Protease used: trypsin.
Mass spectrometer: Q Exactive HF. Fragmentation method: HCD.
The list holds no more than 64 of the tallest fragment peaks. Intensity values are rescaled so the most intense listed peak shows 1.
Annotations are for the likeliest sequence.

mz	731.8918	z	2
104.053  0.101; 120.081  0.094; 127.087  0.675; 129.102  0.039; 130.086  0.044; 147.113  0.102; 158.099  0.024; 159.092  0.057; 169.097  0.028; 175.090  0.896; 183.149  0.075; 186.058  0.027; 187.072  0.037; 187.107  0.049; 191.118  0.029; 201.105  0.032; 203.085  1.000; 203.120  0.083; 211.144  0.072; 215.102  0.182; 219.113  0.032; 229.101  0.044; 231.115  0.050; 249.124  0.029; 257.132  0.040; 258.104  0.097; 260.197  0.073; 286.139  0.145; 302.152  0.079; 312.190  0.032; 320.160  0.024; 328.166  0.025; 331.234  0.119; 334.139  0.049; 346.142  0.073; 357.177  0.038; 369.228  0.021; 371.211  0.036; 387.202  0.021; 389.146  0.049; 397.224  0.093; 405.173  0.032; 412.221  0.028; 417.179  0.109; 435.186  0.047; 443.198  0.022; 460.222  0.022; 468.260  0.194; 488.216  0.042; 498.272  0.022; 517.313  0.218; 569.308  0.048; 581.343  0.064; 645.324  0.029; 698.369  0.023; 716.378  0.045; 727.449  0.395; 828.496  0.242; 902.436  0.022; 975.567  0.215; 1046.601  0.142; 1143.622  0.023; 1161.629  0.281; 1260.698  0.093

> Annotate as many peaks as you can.
203.085: b2 | 175.090: a2 | 727.449: y6 | 1161.629: y10 | 828.496: y7 | 517.313: y4 | 975.567: y8 | 468.260: int PIWA | 215.102: int VD | 286.139: int VDA | 1046.601: y9 | 331.234: y3 | 417.179: b4 | 147.113: y1 | 104.053: Imm-M | 120.081: Imm-F | 397.224: int PIW | 1260.698: y11 | 203.120: int MV-28 | 302.152: b3 | 183.149: int PI-28 | 346.142: int MVD | 260.197: y2 | 211.144: int PI | 581.343: int PIWAL | 159.092: Imm-W | 231.115: int MV | 334.139: int DAF | 187.107: int VD-28 | 435.186: int DAFT | 130.086: y1-17 | 488.216: b5 | 129.102: y1-18 | 187.072: int DA | 219.113: int AF | 312.190: int TPI | 191.118: int AF-28 | 249.124: int FT | 320.160: int AFT | 1143.622: y10-18 | 498.272: int TPIW | 460.222: a5

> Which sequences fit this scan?
AMVDAFTPIWALK
Posterior probability: 0.99

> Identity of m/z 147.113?
The m/z 147.113 peak is y1, meaning the last residue (K), charge 1+.